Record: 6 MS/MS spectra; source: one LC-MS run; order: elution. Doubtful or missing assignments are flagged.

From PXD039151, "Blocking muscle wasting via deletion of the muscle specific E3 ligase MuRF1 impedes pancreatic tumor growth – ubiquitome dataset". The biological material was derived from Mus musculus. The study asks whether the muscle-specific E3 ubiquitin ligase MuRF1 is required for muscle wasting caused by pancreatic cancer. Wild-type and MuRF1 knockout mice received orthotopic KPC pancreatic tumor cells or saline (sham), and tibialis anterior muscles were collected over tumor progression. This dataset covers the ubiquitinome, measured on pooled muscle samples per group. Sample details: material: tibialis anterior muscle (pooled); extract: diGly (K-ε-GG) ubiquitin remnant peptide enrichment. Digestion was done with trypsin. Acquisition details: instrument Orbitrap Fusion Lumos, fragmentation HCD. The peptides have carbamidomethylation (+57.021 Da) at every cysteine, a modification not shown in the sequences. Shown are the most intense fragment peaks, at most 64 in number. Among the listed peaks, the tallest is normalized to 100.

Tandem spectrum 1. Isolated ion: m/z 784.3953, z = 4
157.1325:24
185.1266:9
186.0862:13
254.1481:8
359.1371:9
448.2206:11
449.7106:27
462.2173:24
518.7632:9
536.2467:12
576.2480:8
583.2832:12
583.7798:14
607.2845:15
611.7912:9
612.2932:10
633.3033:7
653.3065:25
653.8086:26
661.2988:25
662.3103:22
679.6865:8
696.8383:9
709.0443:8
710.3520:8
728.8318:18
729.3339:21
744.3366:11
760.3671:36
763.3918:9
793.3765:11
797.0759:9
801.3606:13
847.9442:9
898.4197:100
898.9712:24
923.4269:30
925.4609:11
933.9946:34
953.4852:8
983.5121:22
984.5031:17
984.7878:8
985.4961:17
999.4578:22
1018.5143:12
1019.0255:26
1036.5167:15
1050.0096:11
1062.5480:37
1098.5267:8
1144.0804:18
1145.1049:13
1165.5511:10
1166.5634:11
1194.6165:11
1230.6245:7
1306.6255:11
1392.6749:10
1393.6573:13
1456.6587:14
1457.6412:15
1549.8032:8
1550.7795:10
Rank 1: ALSDHHVYLEGTLLKPNM[+15.9949]VTPGHACTQK via the M+1 peak [possible, 60%] / ALSDHHVYLEGTLLKP[+15.9949]N[+0.9840]MVTPGHACTQK [unlikely, 15%] / ALSDHHVYLEGTLLKPN[+0.9840]M[+15.9949]VTPGHACTQK [unlikely, 10%]
Annotated peaks (first sequence):
y8: 898.4197
b7: 760.3671
b8: 923.4269
y8^2: 449.7106
b12-H2O^2 M+1: 653.8086
b12-H2O^2: 653.3065
b6: 661.2988
a2: 157.1325
b8^2: 462.2173
y9: 999.4578
b12^2: 662.3103
y13^2 M+1: 729.3339
y13^2: 728.8318
b9: 1036.5167
y5: 607.2845
b10^2 M+1: 583.7798
y13: 1456.6587
y7: 801.3606
b10^2: 583.2832
y4: 536.2467
b18^2: 1018.5143
b10 M+1: 1166.5634
y6: 744.3366
b11^2 M+1: 612.2932
b10: 1165.5511
b11^2: 611.7912
b9^2: 518.7632
internal PNM[+15.9949]: 359.1371
b2: 185.1266
b14: 1549.8032
b3-H2O: 254.1481
y10: 1098.5267
a6: 633.3033

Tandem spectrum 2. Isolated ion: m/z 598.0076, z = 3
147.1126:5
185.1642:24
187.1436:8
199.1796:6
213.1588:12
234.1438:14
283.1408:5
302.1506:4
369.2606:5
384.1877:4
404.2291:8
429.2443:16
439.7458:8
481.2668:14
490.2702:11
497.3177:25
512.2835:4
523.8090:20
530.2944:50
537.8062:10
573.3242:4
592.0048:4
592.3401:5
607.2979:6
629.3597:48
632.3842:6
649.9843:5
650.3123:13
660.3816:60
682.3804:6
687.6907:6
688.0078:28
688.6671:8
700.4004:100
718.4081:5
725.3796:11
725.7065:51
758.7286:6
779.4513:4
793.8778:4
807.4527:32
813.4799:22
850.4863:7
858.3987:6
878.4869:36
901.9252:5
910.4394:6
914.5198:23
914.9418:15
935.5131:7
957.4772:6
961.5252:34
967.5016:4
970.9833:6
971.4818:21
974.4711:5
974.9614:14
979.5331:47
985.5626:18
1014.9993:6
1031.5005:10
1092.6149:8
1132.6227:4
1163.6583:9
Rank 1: RVIQYFATIAVTGD[-18.0106]KK [likely, 65%] / RVIQYFATIAVT[-18.0106]GDKK [unlikely, 5%] / another sequence or form [unlikely, 30%]
Annotated peaks (first sequence):
y7: 700.4004
b5: 660.3816
y5: 530.2944
y6: 629.3597
b8: 979.5331
b7: 878.4869
b8-H2O: 961.5252
b6: 807.4527
b4: 497.3177
internal VI-CO: 185.1642
y9: 914.5198
y8: 813.4799
y10: 985.5626
y4: 429.2443
b8-H2O^2: 481.2668
internal VI: 213.1588
b8^2: 490.2702
b9-H2O^2: 537.8062
b10: 1163.6583
b7^2: 439.7458
b9: 1092.6149
b6^2: 404.2291
a7: 850.4863
b12^2: 682.3804
a5: 632.3842
precursor-H2O^3 M+1: 592.3401
y1: 147.1126
internal GD[-18.0106]K: 283.1408
b3: 369.2606
a6: 779.4513
y11: 1132.6227
b10-H2O^2: 573.3242
y5-H2O: 512.2835
internal TGD[-18.0106]K: 384.1877
precursor-H2O^3: 592.0048

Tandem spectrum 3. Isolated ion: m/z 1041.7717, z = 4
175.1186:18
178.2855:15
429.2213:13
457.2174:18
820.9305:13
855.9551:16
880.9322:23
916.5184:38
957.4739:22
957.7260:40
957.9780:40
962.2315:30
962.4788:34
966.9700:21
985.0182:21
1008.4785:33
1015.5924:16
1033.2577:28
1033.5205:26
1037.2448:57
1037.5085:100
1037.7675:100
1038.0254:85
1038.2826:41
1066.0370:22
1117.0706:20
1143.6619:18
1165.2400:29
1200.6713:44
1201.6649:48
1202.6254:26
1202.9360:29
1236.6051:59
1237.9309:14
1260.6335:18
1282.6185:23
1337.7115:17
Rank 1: YGVHTLEINRANFEDTATYSAVATNSHGQVSTNAAVVVR via the M+1 peak [likely, 80%] / another sequence or form [unlikely, 20%]
Annotated peaks:
precursor-NH3^4: 1037.2448
y12 M+1: 1201.6649
y12: 1200.6713
b17-H2O^2 M+1: 957.9780
y9: 916.5184
b18-NH3^2: 1008.4785
y24^2: 1202.6254
y21^2: 1066.0370
b17-H2O^2: 957.4739
b4: 457.2174
y1: 175.1186
y11: 1143.6619
y13: 1337.7115
y10: 1015.5924
y17^2: 855.9551
a4: 429.2213

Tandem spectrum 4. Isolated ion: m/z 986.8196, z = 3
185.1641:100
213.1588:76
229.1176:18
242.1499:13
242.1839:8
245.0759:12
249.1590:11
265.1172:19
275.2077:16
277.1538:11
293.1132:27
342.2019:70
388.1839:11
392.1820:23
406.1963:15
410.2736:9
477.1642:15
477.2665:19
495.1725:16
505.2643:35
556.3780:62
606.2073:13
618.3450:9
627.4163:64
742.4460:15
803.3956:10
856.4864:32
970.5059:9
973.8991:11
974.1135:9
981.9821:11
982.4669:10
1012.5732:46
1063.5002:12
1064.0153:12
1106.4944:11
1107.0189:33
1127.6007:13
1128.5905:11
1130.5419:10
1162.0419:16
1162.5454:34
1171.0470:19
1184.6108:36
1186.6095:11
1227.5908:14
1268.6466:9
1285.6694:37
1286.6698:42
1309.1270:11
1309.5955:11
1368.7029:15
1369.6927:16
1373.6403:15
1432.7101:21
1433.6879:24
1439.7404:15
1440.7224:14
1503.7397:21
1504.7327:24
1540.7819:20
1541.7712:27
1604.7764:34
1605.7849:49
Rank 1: not identified

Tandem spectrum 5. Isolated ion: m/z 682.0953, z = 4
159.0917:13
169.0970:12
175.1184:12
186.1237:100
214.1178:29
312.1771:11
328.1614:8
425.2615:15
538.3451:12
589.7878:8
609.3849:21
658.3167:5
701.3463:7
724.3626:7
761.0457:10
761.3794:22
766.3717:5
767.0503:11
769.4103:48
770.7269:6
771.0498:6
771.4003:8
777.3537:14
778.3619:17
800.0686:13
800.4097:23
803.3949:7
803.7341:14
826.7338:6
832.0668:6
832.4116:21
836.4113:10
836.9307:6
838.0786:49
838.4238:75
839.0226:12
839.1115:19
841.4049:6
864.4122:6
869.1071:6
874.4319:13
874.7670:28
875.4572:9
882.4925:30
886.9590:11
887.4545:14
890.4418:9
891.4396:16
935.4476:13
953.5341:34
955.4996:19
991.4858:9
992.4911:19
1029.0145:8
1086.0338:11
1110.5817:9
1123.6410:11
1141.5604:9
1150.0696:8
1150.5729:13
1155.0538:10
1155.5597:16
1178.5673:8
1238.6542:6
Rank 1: NVNVQNFHTSW[+31.9898]KDGLALCALIHR [probable, 85%] / another sequence or form [unlikely, 15%]
Annotated peaks:
a2: 186.1237
y21^3: 838.0786
y6: 769.4103
y8: 953.5341
y7: 882.4925
b2: 214.1178
y20^3 M+1: 800.4097
y5: 609.3849
y16^2: 955.4996
y3: 425.2615
y15^2 M+1: 887.4545
y20^3: 800.0686
y19^2 M+1: 1150.5729
b8-H2O: 935.4476
imm W: 159.0917
y4: 538.3451
y1: 175.1184
y18^2: 1086.0338
y2: 312.1771
y15^2: 886.9590
y10: 1123.6410
y19^3: 767.0503
b3: 328.1614
y17^2: 1029.0145
y19^2: 1150.0696
y18^3: 724.3626
y11: 1238.6542

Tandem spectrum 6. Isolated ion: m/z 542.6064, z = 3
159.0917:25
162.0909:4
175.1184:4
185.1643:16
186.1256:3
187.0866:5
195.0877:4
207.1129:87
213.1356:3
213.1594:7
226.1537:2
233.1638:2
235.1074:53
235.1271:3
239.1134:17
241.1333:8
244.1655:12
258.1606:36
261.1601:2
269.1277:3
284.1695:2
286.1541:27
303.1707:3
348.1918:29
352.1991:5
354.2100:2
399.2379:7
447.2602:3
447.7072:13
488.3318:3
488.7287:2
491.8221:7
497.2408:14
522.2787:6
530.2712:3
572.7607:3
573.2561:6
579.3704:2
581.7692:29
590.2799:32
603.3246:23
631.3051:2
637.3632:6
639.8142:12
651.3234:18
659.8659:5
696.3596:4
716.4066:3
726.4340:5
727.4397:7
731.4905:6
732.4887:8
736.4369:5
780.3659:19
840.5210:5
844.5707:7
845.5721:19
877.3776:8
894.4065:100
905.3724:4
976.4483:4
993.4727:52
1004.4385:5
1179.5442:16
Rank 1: SFLVWVNEED[-18.0106]HLR [probable, 85%] / another sequence or form [unlikely, 15%]
Annotated peaks:
y7: 894.4065
a2: 207.1129
b2: 235.1074
y8: 993.4727
internal VW-CO: 258.1606
y9^2: 590.2799
b3: 348.1918
y9-NH3^2: 581.7692
internal VW: 286.1541
imm W: 159.0917
y6: 780.3659
y5: 651.3234
y9: 1179.5442
internal LV-CO: 185.1643
y8^2: 497.2408
y7^2: 447.7072
y10^2: 639.8142
y7-NH3: 877.3776
internal LV: 213.1594
internal LVW: 399.2379
y4: 522.2787
y11^2: 696.3596
y1: 175.1184
y8-NH3: 976.4483
y3^2: 213.1356
b4: 447.2602
y10-NH3^2: 631.3051
internal FL: 261.1601
y8-NH3^2: 488.7287
internal FL-CO: 233.1638